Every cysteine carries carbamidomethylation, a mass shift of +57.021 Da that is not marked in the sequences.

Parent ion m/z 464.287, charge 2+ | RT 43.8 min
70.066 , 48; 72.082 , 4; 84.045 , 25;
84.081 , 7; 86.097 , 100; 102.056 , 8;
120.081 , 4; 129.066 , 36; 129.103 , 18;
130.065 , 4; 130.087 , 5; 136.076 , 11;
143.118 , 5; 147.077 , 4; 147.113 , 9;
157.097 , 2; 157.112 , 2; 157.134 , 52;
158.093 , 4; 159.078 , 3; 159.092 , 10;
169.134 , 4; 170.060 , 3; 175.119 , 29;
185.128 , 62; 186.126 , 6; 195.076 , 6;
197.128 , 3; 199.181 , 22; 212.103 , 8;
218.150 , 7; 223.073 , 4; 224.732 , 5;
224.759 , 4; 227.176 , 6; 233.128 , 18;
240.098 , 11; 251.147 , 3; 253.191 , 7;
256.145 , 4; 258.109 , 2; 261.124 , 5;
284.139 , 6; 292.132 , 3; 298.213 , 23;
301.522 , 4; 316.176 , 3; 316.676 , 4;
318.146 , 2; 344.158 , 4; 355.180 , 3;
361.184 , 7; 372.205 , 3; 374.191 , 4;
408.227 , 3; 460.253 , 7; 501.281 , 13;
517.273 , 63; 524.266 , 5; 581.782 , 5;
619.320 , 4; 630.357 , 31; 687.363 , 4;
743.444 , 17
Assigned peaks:
  175.119 y1 +R
  361.184 y3 +AD
  460.253 y4 +V
  517.273 y5 +G
  630.357 y6 +L
  743.444 y7 +L
  185.128 b2 +AL
  298.213 b3 +L
  158.093 y1-NH3
  344.158 y3-NH3
  157.134 a2
  129.103 internal-GV-CO
  157.097 internal-GV
  199.181 internal-LL-CO
  227.176 internal-LL
  72.082 Imm-V
  86.097 Imm-L/I
Peptide: ALLLGVADR - almost certain, 99%
Mods: none
Intensity explained: 57%
Backbone bonds with an ion: 6 of 8
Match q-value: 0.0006
Measured neutral mass: 926.559 Da
Residues whose order the peaks leave open: A1-L2, A7-D8

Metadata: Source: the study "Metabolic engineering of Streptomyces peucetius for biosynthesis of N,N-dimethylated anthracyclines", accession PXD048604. Source species: Streptomyces peucetius subsp. caesius. The protease used was trypsin. The instrument in this experiment was Q Exactive HF; ions were fragmented by HCD.